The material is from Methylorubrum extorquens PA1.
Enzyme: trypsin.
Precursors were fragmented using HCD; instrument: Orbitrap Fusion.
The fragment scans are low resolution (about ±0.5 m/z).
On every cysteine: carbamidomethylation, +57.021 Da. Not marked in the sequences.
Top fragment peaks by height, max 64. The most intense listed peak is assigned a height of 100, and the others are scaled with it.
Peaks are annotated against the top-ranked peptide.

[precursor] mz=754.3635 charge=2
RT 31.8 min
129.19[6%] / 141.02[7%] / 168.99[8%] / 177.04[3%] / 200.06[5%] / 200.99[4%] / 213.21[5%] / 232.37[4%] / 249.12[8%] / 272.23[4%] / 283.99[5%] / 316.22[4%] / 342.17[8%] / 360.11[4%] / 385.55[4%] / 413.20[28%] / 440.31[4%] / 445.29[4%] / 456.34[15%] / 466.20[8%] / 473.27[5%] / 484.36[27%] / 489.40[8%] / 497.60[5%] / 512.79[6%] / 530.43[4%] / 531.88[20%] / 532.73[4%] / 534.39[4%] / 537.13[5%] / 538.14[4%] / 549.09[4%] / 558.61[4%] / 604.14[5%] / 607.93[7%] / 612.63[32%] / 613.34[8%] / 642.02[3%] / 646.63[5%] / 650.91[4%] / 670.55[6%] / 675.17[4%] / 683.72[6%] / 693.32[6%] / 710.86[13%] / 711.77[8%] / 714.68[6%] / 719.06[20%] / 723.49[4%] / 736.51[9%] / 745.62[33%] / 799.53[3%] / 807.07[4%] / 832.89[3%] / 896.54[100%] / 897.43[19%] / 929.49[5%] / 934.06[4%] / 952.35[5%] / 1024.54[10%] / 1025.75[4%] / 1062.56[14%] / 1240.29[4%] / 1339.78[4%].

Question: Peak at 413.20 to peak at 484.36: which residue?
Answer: The spacing of 71.16 matches alanine (A), whose residue mass is 71.04.

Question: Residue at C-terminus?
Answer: Arginine, written R.

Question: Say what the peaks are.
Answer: {"b2": 168.99, "y3": 360.11, "b4": 413.20, "a5": 456.34, "b5-H2O": 466.20, "b5": 484.36, "y4": 489.40, "b6 or y10^2": 612.63, "y11^2": 670.55, "y12^2": 719.06, "parent-H2O^2": 745.62, "y6": 799.53, "y7": 896.54, "y7+i": 897.43, "y8": 1024.54, "y11": 1339.78}

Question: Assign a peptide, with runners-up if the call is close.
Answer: APDEAKPYFENAR
Probability: 0.99

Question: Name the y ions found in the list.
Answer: y3, y4, y6, y7, y8, y11 and y12.

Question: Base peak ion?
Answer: The identity of the m/z 896.54 peak is y7: the last 7 residues (PYFENAR), charge 1+.

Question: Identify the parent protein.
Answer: Putative metallo-beta-lactamase family protein (TK0001_3730, A0A2N9ASS6), residues 154 to 166; it is shared, with other genes numbering 2.